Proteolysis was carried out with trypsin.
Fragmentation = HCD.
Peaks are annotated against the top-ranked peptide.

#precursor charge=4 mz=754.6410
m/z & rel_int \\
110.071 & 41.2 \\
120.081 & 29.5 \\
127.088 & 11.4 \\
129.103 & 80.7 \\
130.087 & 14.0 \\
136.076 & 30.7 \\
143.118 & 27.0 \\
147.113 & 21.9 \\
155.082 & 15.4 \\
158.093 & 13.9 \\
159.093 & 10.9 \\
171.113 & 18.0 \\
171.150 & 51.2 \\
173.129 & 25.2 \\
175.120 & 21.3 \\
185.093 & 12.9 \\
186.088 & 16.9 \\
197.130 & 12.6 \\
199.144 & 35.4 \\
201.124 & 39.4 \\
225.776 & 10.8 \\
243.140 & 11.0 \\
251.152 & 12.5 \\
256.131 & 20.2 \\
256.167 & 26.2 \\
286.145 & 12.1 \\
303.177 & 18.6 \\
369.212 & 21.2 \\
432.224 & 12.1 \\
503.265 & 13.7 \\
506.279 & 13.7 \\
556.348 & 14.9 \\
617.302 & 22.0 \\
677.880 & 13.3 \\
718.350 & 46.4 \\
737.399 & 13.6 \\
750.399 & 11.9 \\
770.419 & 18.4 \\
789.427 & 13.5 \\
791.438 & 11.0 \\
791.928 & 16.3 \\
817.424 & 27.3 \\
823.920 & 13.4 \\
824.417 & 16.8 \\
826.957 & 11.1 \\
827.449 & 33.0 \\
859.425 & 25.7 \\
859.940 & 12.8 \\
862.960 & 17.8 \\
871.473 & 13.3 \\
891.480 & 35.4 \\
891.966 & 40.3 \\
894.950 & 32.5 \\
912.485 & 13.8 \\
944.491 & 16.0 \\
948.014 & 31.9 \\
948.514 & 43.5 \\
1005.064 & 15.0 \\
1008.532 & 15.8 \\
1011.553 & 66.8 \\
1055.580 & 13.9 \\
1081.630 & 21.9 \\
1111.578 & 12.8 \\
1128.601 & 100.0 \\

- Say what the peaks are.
  158.093 = y(1)-NH3 | 171.150 = a(2) | 175.120 = y(1) | 199.144 = b(2) | 256.167 = b(3) | 303.177 = y(3) | 432.224 = y(4) | 503.265 = y(5) | 617.302 = y(6) | 718.350 = y(7) | 750.399 = y(15)^2+ | 817.424 = y(8) | 823.920 = y(16)^2+ | 824.417 = y(16)^2+ iso1 | 859.425 = y(17)^2+ | 862.960 = y(18)-CH4SO^2+ | 894.950 = y(18)^2+ | 912.485 = y(9)-H2O | 944.491 = b(20)^2+ | 1111.578 = b(12)-NH3 | 1128.601 = b(12)

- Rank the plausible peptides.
  VVGIDLGTTNSAVAAM(+15.99)EGGKPTIVTNAEGAR - 99%

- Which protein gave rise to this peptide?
  Uncharacterized protein (CFC21_006200, A0A9R1DB99), residues 49 to 79 (other genes whose proteins hold it: 2).